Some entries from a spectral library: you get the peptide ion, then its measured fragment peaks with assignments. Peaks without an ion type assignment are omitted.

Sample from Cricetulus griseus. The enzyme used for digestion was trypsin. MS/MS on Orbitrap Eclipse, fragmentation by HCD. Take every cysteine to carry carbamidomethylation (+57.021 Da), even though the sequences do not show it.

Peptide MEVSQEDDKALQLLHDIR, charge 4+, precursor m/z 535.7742
    288.203,100 <y2>
    594.313,82 <y15³⁺>
    233.096,81 <a2>
    261.091,70 <b2>
    890.963,58 <y15²⁺>
    627.336,56 <y16³⁺>
    540.290,45 <y4>
    783.418,45 <y13²⁺>
    653.372,41 <y5>
    175.119,36 <y1>
    718.897,35 <y12²⁺>
    766.458,26 <y6>
Estimated probability: 99%